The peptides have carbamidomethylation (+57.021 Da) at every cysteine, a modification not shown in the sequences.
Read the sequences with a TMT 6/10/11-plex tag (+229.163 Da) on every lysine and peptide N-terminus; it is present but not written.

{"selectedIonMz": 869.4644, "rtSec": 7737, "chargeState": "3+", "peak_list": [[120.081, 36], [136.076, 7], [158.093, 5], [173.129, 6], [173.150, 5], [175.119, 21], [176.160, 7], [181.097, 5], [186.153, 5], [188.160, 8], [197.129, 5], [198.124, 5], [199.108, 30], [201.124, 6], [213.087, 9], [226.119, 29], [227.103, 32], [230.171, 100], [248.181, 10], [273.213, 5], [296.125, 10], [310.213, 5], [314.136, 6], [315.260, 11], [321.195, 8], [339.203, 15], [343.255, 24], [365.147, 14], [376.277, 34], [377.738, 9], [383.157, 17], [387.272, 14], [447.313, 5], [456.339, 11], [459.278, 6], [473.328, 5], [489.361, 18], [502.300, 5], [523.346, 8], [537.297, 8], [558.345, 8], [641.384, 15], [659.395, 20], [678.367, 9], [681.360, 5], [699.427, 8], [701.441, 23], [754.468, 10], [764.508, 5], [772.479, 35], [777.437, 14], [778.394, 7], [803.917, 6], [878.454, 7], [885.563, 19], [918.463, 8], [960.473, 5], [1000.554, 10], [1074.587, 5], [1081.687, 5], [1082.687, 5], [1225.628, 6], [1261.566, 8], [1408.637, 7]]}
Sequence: QTVTLLLTVFGEDDQSQDVIR - 0.90
Modified residues: only the fixed ones | Formula: C111[13C]4H189N28[15N]O39 | Intensity explained: 40% | Backbone bonds with an ion: 11 of 20 | Source protein: E3 ubiquitin-protein ligase RNF170 (Rnf170, Q8CBG9) | Taxon: Mus musculus | Measured neutral mass: 2605.371 Da | Stretches of unproven order: Q1-T2, L7-V9, G11-D13, D14-Q17, V19-I20
Peak labels:
* 175.119 = y1
* 387.272 = y3
* 502.300 = y4
* 960.473 = y8
* 1261.566 = y11
* 1408.637 = y12
* 459.278 = b2
* 558.345 = b3
* 659.395 = b4
* 772.479 = b5
* 885.563 = b6
* 158.093 = y1-17
* 641.384 = b4-18
* 754.468 = b5-18
* 1081.687 = b8-18
* 120.081 = Imm-F
* 230.171 = tag ion
* 1082.687 = b8-18 iso1

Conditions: The analysed material came from Mus musculus. Experimental condition: material: spinal cord, Triton X-100 insoluble fraction; extract: 0.5% Triton X-100 insoluble fraction. Proteins were subjected to digestion with trypsin. Which instrument? Orbitrap Fusion Lumos.